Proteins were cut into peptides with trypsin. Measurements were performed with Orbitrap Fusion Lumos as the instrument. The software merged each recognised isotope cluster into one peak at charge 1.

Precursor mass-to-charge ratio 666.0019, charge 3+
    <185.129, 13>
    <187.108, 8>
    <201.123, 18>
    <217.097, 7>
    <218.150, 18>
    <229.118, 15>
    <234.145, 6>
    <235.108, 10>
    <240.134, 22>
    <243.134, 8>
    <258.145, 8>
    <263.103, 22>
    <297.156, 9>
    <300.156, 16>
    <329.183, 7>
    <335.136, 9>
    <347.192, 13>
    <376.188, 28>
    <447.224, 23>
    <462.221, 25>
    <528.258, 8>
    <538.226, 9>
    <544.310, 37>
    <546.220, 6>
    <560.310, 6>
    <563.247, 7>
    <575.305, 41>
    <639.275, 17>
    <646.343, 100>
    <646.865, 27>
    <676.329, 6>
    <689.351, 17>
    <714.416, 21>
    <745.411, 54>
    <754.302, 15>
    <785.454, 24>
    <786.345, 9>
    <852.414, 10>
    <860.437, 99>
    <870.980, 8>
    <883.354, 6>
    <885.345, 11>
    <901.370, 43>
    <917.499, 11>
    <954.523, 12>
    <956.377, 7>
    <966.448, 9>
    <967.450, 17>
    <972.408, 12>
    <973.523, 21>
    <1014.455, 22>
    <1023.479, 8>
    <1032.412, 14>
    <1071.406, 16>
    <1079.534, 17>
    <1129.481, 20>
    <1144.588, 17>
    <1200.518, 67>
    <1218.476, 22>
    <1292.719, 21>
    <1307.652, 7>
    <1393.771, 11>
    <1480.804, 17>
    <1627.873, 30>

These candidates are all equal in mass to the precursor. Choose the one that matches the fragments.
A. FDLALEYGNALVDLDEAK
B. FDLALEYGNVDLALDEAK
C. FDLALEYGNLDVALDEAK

C. Match counts for b and y ions: 14 for A, 15 for B and 17 for C.

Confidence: 99%
Interpreted peaks: 185.129 = internal LA, 201.123 = y2-NH3, 218.150 = y2, 229.118 = internal DL, 235.108 = a2, 243.134 = internal LE, 263.103 = b2, 300.156 = internal DLA, 329.183 = y3-H2O, 335.136 = internal YGN, 347.192 = y3, 376.188 = b3, 447.224 = b4, 462.221 = y4, 560.310 = b5, 575.305 = y5, 646.343 = y6, 689.351 = b6, 745.411 = y7, 852.414 = b7, 860.437 = y8, 973.523 = y9, 1023.479 = b9, 1144.588 = y11, 1307.652 = y12